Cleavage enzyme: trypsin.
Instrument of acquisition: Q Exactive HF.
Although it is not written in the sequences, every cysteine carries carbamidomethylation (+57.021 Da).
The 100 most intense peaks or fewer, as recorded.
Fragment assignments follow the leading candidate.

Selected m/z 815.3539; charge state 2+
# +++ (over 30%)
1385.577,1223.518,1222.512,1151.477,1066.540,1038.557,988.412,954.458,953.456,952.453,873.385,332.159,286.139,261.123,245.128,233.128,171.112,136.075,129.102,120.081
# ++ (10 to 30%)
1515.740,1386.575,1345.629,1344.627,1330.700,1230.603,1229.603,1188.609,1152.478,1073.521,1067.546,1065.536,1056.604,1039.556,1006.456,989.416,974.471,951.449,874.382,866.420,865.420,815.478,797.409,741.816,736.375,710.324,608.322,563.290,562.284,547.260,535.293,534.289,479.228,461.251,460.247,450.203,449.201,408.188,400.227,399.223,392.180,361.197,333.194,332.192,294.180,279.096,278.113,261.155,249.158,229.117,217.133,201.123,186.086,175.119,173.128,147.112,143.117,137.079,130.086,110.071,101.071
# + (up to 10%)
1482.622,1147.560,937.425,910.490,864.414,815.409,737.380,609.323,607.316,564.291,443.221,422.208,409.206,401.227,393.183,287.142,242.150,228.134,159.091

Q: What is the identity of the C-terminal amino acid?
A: That is arginine (R).

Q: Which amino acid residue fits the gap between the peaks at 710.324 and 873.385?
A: A gap of 163.061 fits tyrosine (Y), residue mass 163.063.

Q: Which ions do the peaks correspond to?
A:
m/z 175.12: y(1)
m/z 361.20: y(2)
m/z 547.26: y(4)
m/z 710.32: y(5)
m/z 873.39: y(6)
m/z 988.41: y(7)
m/z 1151.48: y(8)
m/z 1222.51: y(9)
m/z 1385.58: y(10)
m/z 1482.62: y(11)
m/z 741.82: y(11)^2+
m/z 245.13: b(2)
m/z 408.19: b(3)
m/z 479.23: b(4)
m/z 217.13: a(2)
m/z 332.16: internal-PYA
m/z 120.08: Imm-F
m/z 136.08: Imm-Y
m/z 159.09: Imm-W
m/z 137.08: Imm-Y M+1
m/z 874.38: y(6) M+1
m/z 989.42: y(7) M+1
m/z 1152.48: y(8) M+1
m/z 1223.52: y(9) M+1
m/z 1386.58: y(10) M+1

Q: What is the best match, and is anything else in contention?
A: FPYAYDYYGEWR (prob. 0.99)

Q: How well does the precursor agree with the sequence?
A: Against the calculated m/z of 815.3541, the error is -0.2 ppm.

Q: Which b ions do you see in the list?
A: b2, b3 and b4.

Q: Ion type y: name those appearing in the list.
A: y1, y2, y4, y5, y6, y7, y8, y9, y10 and y11.

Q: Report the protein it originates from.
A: Uncharacterized protein LOC116296727 isoform X1 (LOC116296727, A0A6P8HZE4, Actinia tenebrosa), residues 50 to 61.